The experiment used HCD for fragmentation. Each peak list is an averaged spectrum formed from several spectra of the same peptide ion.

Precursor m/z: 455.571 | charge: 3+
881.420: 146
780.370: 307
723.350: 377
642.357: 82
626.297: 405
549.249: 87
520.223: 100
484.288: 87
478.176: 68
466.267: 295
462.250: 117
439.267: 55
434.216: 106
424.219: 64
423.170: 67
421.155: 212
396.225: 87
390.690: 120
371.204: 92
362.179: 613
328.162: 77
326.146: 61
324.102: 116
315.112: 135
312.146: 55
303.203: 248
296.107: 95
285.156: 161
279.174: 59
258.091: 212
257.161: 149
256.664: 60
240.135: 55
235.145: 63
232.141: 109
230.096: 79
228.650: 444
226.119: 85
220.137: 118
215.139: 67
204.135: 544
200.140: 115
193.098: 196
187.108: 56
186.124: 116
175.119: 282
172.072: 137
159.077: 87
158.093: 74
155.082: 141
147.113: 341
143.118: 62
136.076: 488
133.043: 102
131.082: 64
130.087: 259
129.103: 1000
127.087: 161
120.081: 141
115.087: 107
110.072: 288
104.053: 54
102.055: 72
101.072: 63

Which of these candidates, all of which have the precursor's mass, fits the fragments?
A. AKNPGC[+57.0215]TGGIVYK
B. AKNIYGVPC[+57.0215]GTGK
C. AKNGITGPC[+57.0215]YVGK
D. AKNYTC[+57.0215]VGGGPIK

Pick C, AKNGITGPC[+57.0215]YVGK.

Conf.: 99%
Labelled peaks: 147.11 is y1; 204.14 is y2; 303.20 is y3; 466.27 is y4; 626.30 is y5; 723.35 is y6; 362.18 is y6²⁺; 780.37 is y7; 390.69 is y7²⁺; 881.42 is y8; 200.14 is b2; 371.20 is b4; 484.29 is b5; 642.36 is b7; 129.10 is y1-H2O; 130.09 is y1-NH3; 186.12 is y2-H2O; 187.11 is y2-NH3; 127.09 is int. GP-CO; 131.08 is int. TG-CO; 155.08 is int. GP; 159.08 is int. TG; 172.07 is int. NG; 215.14 is int. IT; 230.10 is int. PC[+57.0215]-CO; 258.09 is int. PC[+57.0215]; 285.16 is int. NGI; 296.11 is int. C[+57.0215]Y-CO; 315.11 is int. GPC[+57.0215]; 324.10 is int. C[+57.0215]Y; 421.16 is int. PC[+57.0215]Y; 423.17 is int. C[+57.0215]YV; 478.18 is int. GPC[+57.0215]Y; 520.22 is int. PC[+57.0215]YV; 133.04 is imm(C(cam)); 136.08 is imm(Y)